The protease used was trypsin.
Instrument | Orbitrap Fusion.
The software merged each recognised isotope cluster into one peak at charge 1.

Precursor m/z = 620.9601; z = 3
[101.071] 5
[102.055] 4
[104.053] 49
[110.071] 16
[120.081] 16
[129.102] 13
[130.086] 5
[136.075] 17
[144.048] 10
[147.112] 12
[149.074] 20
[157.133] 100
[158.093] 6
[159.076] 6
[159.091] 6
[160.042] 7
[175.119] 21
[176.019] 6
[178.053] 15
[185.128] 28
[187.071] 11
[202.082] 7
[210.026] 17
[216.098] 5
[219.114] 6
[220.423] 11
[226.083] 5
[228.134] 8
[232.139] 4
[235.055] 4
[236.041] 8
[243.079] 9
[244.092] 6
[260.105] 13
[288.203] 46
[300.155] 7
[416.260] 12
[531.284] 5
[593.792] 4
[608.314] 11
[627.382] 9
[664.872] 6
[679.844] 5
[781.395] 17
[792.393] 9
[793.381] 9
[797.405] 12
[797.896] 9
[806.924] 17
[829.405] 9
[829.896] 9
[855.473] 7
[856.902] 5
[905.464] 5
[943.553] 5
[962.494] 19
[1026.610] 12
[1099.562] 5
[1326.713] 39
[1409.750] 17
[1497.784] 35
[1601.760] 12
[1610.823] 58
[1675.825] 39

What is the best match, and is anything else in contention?
1. MQNETASHGINFDALGR | 99%

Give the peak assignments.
{"y1": 175.119, "y2": 232.139, "y4": 416.260, "y5": 531.284, "y7": 792.393, "y9": 962.494, "y10": 1099.562, "y11 2+": 593.792, "y13 2+": 679.844, "y15": 1601.760, "b2": 260.105, "y1-NH3": 158.093, "y16-NH3 2+": 856.902, "b2-NH3": 243.079, "internal DAL": 300.155, "imm Q": 101.071, "imm E": 102.055, "imm M": 104.053, "imm H": 110.071, "imm F": 120.081}

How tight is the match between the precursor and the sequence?
Referenced to the computed m/z of 620.9601, the error is 0.0 ppm.